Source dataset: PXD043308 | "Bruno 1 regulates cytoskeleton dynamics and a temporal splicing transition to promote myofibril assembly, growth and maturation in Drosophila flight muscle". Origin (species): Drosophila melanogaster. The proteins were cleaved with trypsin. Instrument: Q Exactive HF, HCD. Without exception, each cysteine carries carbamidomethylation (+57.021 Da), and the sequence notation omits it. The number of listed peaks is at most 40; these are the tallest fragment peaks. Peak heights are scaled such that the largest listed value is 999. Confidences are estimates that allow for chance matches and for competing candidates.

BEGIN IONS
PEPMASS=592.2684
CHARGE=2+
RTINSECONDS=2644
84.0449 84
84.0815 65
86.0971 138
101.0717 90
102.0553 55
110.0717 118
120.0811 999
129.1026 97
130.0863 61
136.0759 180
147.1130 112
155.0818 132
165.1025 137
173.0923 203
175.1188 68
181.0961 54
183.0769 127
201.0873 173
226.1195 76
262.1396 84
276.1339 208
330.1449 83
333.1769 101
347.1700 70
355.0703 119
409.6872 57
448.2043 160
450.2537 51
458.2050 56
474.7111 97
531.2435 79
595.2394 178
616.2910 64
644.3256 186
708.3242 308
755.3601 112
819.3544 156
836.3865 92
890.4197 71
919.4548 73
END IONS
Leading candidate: EAFQLM[Oxidation]DADK
ID confidence: 99%
Also possible: -
Modifications: oxidation on M6 | Formula: C50H78N12O19S | Cleavages seen: 8 of 9 | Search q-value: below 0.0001 | Residues the ladder does not order: E1-A2
Fragment ions: 84.0449 [immonium E-H2O], 84.0815 [immonium K-NH3], 86.0971 [immonium L/I], 101.0717 [immonium Q], 102.0553 [a1+], 120.0811 [immonium F], 129.1026 [y1-H2O+], 130.0863 [y1-NH3+], 147.1130 [y1+], 173.0923 [a2+], 183.0769 [b2-H2O+], 201.0873 [b2+], 262.1396 [y2+], 276.1339 [int(FQ)], 330.1449 [b3-H2O+], 333.1769 [y3+], 347.1700 [int(AFQ)], 409.6872 [y7-H2O++], 448.2043 [y4+], 458.2050 [b4-H2O+], 531.2435 [y5-CH4SO+], 595.2394 [y5+], 644.3256 [y6-CH4SO+], 708.3242 [y6+], 819.3544 [y7-NH3+], 836.3865 [y7+], 919.4548 [y8-CH4SO+]